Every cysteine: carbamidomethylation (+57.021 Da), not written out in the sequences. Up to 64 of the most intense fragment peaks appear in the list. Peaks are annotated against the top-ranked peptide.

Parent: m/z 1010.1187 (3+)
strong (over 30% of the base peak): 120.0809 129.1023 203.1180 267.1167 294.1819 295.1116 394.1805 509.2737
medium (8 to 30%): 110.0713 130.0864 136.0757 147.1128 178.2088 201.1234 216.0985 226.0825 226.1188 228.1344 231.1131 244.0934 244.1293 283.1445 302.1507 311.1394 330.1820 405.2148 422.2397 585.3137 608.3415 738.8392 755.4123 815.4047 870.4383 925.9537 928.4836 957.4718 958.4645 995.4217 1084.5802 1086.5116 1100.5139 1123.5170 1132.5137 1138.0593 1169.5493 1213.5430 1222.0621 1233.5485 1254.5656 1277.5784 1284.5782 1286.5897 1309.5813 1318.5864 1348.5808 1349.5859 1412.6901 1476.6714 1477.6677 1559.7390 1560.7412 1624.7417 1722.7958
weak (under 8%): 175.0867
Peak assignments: 120.0809 F immonium; 129.1023 y1-H2O; 130.0864 y1-NH3; 136.0757 Y immonium; 147.1128 y1; 216.0985 internal SQ; 226.0825 internal NE-H2O; 228.1344 internal VQ; 231.1131 b2-CH4SO; 244.0934 internal NE; 244.1293 internal DK; 267.1167 a2; 283.1445 internal YF-CO; 294.1819 y2; 295.1116 b2; 311.1394 internal YF; 330.1820 b3-CH4SO; 394.1805 b3; 405.2148 y3-NH3; 422.2397 y3; 509.2737 y4; 608.3415 y5; 738.8392 y12^2; 755.4123 y6; 870.4383 y7; 957.4718 y8; 958.4645 y8 M+1; 1086.5116 y9; 1100.5139 y18-CH4SO^2; 1123.5170 y18-H2O^2; 1132.5137 y18^2; 1169.5493 y10-CH4SO; 1233.5485 y10; 1284.5782 y11-CH4SO; 1309.5813 y21-NH3^2; 1348.5808 y11; 1349.5859 y11 M+1; 1412.6901 y12-CH4SO; 1476.6714 y12; 1477.6677 y12 M+1; 1559.7390 y13-CH4SO; 1560.7412 y13-CH4SO M+1; 1722.7958 y14-CH4SO
Sequence: M[Oxidation]FVQNESFDKYFKDM[Oxidation]ESDFVSQFK
How sure: confident
Formula: C137H194N30O44S2
Calculated monoisotopic mass: 3027.3307 Da
Mass error: +1.2 ppm
Share of listed intensity explained: 75%
Backbone bonds with an ion: 15 of 23
Neutral mass: 3027.334 Da
Stretches of unproven order: M1-F2, Q4-E6, S7-F12

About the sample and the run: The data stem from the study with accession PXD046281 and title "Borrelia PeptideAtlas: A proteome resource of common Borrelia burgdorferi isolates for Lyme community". Source species: Borreliella burgdorferi. Sample conditions: run type: fraction series; strain: B31-5A4; extract: total proteome, high pH reversed-phase fractionation; fraction: fraction 6.